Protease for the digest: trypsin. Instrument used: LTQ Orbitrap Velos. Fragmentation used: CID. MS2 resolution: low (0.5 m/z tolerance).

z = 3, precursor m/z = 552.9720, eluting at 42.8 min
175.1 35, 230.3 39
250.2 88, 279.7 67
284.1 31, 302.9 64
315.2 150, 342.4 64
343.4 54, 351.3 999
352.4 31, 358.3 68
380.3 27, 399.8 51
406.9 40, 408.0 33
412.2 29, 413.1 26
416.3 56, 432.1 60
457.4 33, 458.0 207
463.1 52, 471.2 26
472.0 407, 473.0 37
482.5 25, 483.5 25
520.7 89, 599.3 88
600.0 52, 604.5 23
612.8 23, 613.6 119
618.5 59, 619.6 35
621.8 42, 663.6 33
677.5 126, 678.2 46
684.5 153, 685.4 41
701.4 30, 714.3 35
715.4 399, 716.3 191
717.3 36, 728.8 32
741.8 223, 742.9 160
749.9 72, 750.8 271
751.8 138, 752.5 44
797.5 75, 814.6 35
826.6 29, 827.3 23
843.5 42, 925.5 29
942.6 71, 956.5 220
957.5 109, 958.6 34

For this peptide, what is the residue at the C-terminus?
Arginine, R.

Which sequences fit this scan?
1) (tmt)-IRSDIQPWQER - 0.99

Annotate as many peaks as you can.
175.1 (y1) | 250.2 (b2^2) | 315.2 (a1) | 351.3 (b4^2) | 358.3 (y5^2) | 432.1 (y3) | 472.0 (b6^2) | 520.7 (b7^2) | 613.6 (b8^2) | 677.5 (b9^2) | 701.4 (b4) | 715.4 (y5) | 716.3 (y5 iso1) | 741.8 (b10^2) | 814.6 (b5) | 843.5 (y6) | 942.6 (b6) | 956.5 (y7) | 957.5 (y7 iso1)

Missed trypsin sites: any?
The sequence shows 1: after R2.

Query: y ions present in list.
y1, y3, y5, y6 and y7.